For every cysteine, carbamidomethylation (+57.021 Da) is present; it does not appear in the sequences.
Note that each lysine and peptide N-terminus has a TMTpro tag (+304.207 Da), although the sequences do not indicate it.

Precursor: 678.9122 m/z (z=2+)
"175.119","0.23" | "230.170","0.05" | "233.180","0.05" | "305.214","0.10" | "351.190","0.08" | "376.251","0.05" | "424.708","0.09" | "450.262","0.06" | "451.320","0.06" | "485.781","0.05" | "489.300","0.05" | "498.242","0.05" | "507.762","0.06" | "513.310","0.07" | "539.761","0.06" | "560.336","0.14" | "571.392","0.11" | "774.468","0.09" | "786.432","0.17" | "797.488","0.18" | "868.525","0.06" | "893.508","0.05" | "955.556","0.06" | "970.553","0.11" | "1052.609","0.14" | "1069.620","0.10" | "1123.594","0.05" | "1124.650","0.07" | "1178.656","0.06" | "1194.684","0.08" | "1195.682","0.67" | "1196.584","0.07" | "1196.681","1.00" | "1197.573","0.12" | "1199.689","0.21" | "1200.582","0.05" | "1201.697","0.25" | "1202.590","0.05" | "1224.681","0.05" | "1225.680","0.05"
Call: PSAPEIAVIR [high, 99%]
Theoretical neutral mass: 1355.8097 Da | Precursor error: +0.1 ppm | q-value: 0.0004 | Protein match: Ectopic P granules protein 5 homolog (Epg5, Q80TA9) | Position in protein: 862-871 | Residues whose order the peaks leave open: P4-E5, I6-A7
Fragment annotation:
* 175.119 = y1
* 571.392 = y5
* 797.488 = y7
* 868.525 = y8
* 955.556 = y9
* 489.300 = b2
* 560.336 = b3
* 786.432 = b5
* 970.553 = b7
* 1069.620 = b8
* 305.214 = intact tag

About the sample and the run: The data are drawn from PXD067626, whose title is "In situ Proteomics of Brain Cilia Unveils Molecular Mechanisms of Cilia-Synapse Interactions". The biological source of the sample is Mus musculus. The proteins were cleaved with trypsin. Fragmentation was done with HCD.